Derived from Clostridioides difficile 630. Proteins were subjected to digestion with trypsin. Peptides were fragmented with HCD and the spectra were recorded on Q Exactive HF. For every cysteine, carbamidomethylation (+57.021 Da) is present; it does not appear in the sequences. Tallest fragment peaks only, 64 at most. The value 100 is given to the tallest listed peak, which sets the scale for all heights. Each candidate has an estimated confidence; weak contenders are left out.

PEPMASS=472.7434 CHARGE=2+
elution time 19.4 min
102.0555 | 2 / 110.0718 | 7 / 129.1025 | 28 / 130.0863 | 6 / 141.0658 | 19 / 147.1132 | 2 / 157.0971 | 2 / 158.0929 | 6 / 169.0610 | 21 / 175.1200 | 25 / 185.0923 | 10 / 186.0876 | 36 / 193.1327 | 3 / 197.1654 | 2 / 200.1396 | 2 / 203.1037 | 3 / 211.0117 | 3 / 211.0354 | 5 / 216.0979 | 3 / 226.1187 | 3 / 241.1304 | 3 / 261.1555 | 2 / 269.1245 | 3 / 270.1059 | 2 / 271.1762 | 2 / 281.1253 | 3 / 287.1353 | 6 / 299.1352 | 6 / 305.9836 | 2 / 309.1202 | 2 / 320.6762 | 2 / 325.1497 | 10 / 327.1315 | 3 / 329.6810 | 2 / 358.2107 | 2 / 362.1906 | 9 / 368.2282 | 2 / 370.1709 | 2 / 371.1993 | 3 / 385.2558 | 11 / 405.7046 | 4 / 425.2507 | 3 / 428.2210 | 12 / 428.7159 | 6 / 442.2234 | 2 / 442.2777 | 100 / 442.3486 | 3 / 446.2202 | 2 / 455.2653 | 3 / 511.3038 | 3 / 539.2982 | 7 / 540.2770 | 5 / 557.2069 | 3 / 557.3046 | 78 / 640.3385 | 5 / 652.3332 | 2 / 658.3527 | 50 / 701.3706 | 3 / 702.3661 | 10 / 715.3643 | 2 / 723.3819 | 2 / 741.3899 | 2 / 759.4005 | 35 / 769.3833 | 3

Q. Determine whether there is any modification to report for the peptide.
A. Yes, specifically deamidation on N5.

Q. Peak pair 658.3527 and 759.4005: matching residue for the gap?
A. Subtraction gives 101.0478, which matches the residue mass of threonine (T) (101.0477).

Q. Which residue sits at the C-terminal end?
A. R = arginine.

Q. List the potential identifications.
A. {"ANTTN[+0.9840]GPIR": 0.99}

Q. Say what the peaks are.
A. a2 (158.0929), b2-NH3 (169.0610), y1 (175.1200), internal-TT-H2O (185.0923), b2 (186.0876), internal-TT (203.1037), internal-NT (216.0979), b3-H2O (269.1245), b3-NH3 (270.1059), y2-NH3 (271.1762), b3 (287.1353), y6-H2O(2+) (320.6762), y6(2+) (329.6810), y3-NH3 (368.2282), b4-H2O (370.1709), y7-H2O(2+) (371.1993), y3 (385.2558), y4-NH3 (425.2507), y8-H2O(2+) (428.2210), y8-NH3(2+) (428.7159), y4 (442.2777), y5-NH3 (540.2770), y5 (557.3046), y6-H2O (640.3385), y6 (658.3527), y7-H2O (741.3899), y7 (759.4005)

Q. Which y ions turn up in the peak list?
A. y1, y3, y4, y5, y6 and y7.

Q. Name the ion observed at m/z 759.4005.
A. That's y7 at m/z 759.4005, in other words the last 7 residues (TTNGPIR), charge 1+.

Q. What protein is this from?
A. Peroxiredoxin (cotE, Q18BV5), residues 19 to 27.

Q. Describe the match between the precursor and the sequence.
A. Against the calculated m/z of 472.7434, the error is -0.1 ppm.